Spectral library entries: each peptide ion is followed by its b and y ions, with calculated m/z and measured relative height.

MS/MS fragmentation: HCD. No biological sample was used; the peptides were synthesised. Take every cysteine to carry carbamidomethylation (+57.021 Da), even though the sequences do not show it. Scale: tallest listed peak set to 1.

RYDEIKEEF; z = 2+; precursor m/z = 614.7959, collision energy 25
166.086,0.130 y1
295.129,0.070 y2
320.172,0.010 b2
424.171,0.070 y3
435.199,0.110 b3
467.735,0.270 b7++
532.256,1.000 b8++
552.266,0.110 y4
564.241,0.160 b4
665.350,0.060 y5
677.325,0.470 b5
794.393,0.050 y6
805.420,0.430 b6
934.463,0.240 b7
1063.505,0.020 b8

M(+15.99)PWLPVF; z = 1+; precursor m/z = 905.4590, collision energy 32
245.095,0.380 b2
265.155,0.050 y2
362.207,0.330 y3
431.175,1.000 b3
475.292,0.100 y4
544.259,0.430 b4
641.312,0.020 b5
740.380,0.010 b6

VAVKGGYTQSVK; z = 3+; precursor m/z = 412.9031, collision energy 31
147.113,0.350 y1
171.113,0.300 b2
246.181,0.070 y2
281.663,0.020 y5++
333.213,0.170 y3
420.217,0.030 y8++
461.272,0.100 y4
484.264,1.000 y9++
512.319,0.020 b6
533.798,0.210 y10++
562.320,0.150 y5
569.317,0.450 y11++
725.383,0.040 y6
782.404,0.080 y7
839.426,0.760 y8
967.521,0.170 y9

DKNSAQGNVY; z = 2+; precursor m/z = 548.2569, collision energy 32
182.081,1.000 y1
244.129,0.110 b2
281.150,0.230 y2
351.164,0.050 b7++
358.172,0.090 b3
408.186,0.100 b8++
445.204,0.090 b4
457.720,0.170 b9++
516.241,0.220 b5
644.300,0.290 b6
701.321,0.220 b7
815.364,0.730 b8
914.433,0.280 b9

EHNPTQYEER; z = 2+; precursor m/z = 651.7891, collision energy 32
175.119,0.080 y1
267.109,0.820 b2
304.162,0.120 y2
381.152,0.420 b3
433.204,0.030 y3
461.717,0.050 y7++
518.738,0.030 y8++
579.252,0.020 b5
587.268,0.100 y9++
596.267,0.090 y4
707.311,0.020 b6
724.326,0.060 y5
825.374,0.070 y6
922.427,1.000 y7
1036.469,0.510 y8

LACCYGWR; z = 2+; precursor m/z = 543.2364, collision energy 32
175.119,0.160 y1
185.128,0.240 b2
345.159,0.110 b3
361.198,0.070 y2
371.160,0.030 y5++
418.220,0.360 y3
451.176,0.340 y6++
486.694,0.050 y7++
581.283,0.510 y4
741.314,0.710 y5
901.344,1.000 y6
972.381,0.580 y7

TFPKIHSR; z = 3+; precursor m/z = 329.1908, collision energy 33
175.119,1.000 y1
200.109,0.030 y3++
256.651,0.030 y4++
262.151,0.090 y2
320.698,0.090 y5++
369.224,0.140 y6++
399.210,0.310 y3
512.294,0.600 y4
640.389,0.330 y5

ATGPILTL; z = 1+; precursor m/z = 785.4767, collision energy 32
173.092,0.050 b2
230.114,0.070 b3
233.150,0.100 y2
327.166,0.240 b4
346.234,0.180 y3
440.250,1.000 b5
553.334,0.750 b6
556.370,0.370 y5
613.392,0.260 y6
654.382,0.220 b7
714.440,0.030 y7

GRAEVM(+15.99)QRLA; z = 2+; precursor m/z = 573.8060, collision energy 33
203.139,0.400 y2
214.130,0.600 b2
414.210,0.800 b4
472.740,1.000 b8++
487.299,0.400 y4
513.278,1.000 b5
529.282,0.200 b9++
634.334,0.200 y5
660.313,0.400 b6
733.403,0.400 y6
933.482,0.400 y8